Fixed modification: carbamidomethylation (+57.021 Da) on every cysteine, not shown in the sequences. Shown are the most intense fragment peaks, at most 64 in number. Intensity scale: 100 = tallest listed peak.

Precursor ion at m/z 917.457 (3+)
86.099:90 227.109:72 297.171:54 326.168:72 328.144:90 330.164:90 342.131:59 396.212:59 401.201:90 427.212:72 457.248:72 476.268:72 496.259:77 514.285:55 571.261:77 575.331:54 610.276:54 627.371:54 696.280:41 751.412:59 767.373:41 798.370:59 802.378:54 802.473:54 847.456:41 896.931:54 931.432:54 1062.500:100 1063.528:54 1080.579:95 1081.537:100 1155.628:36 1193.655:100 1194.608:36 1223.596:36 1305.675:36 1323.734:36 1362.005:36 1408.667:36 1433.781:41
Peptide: ALTDLLCTPEVSQELYDLNVELSK [90%]
Protein: Putative ribosome-binding factor A, mitochondrial (RBFA, Q8N0V3); Location: 103-126; Taxon: Homo sapiens; Stretches of unproven order: A1-D4, C7-E14, L15-D17, L18-N19, E21-K24
Labelled peaks: L/I immonium 86.099 | int PEV 326.168 | int LTD 330.164 | b4 401.201 | y4 476.268 | b5 514.285 | y5 575.331 | b6 627.371 | y7 802.473 | y18 2+ 1062.500 | y9-NH3 1063.528 | y10 1193.655 | y11-NH3 1305.675

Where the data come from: The sample analysed here came from Homo sapiens. Tryptic peptides from 4 µg cell lysate, injected onto 2 m monolithic silica C18 capillary column (100 µm i.d.), 8 h gradient at 500 nL/min, TripleTOF 5600. Experimental condition: material: induced pluripotent stem cells; strain: 32R1-P32. The protease here was trypsin. Analysis was carried out on TripleTOF 5600.